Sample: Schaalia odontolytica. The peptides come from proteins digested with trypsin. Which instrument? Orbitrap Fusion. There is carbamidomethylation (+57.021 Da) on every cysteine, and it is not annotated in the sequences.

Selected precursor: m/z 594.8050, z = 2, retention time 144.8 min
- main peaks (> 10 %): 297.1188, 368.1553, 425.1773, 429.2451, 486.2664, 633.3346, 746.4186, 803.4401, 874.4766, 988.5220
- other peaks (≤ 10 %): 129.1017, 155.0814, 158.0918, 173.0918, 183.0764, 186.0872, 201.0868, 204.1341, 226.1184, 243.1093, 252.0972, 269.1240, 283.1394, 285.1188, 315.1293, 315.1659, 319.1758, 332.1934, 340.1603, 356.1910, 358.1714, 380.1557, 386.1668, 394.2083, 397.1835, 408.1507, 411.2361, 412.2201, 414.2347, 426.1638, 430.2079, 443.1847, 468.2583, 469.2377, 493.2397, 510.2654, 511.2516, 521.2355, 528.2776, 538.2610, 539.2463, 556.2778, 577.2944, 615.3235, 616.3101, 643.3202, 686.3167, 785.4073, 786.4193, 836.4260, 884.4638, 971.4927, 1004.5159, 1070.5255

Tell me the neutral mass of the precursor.
1187.595 Da, obtained as 2 × (m/z − 1.00728).

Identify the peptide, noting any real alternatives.
1. EANAGIFGPQGK - very strong, 99%

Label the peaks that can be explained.
y2 204.13, y3 332.19, y4 429.25, y5 486.27, y6 633.33, y7 746.42, y8 803.44, y9 874.48, y10 988.52, b2 201.09, b3 315.13, b4 386.17, b5 443.18, y1-18 129.10, y3-17 315.17, y4-18 411.24, y4-17 412.22, y5-17 469.24, y6-17 616.31, y8-17 786.42, y10-17 971.49, b2-18 183.08, b3-18 297.12, b4-18 368.16, b5-18 425.18, b5-17 426.16, b6-18 538.26, b6-17 539.25, b7-17 686.32, a2 173.09, a4 358.17, internal GP 155.08, internal AN-28 158.09, internal AN 186.09, internal PQ 226.12, internal NAG 243.11, internal GPQ 283.14, internal GPQG 340.16, internal NAGI 356.19, internal FGPQ 430.21

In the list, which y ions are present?
y2, y3, y4, y5, y6, y7, y8, y9 and y10.

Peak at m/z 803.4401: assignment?
m/z 803.4401: y8, the last 8 residues (GIFGPQGK), charge 1+.

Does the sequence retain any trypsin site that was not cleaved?
None were missed.

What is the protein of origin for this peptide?
Malate dehydrogenase (mdh, A0A6N2SWQ8), residues 103 to 114; it is shared, with other genes numbering 1.